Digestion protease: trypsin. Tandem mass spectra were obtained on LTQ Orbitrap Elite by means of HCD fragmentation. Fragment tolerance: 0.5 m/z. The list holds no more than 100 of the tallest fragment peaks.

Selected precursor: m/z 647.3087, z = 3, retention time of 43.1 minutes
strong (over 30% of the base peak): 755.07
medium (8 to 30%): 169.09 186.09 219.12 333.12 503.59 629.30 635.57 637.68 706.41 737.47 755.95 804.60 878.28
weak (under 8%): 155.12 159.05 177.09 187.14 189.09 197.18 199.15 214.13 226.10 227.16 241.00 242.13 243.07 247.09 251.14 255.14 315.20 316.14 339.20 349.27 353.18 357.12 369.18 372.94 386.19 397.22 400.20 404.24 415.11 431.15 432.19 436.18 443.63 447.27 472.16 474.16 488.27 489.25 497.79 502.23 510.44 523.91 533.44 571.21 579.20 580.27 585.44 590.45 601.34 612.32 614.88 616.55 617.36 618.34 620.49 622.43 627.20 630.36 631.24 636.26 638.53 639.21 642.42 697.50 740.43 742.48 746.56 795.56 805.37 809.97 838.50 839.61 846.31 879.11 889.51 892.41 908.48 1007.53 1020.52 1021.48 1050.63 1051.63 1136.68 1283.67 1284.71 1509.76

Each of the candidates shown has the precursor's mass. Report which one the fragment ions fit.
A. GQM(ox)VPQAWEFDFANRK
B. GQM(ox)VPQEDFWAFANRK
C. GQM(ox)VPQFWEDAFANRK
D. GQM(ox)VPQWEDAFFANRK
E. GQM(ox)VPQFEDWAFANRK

The answer is GQM(ox)VPQFEDWAFANRK, option E. For the b and y ions, the match counts are 11 for A, 12 for B, 12 for C, 11 for D and 14 for E.

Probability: 0.99
Ions assigned:
mz,ion
488.27,y4
706.41,y6
892.41,y7
1007.53,y8
1136.68,y9
1283.67,y10
642.42,y10++
755.07,y12++
503.59,y12+++
804.60,y13++
878.28,y14++
186.09,b2
333.12,b3
432.19,b4
400.20,y3-NH3
617.36,y5-H2O
169.09,b2-NH3
316.14,b3-NH3
629.30,a6
159.05,imm. W
489.25,y4 M+1
1284.71,y10 M+1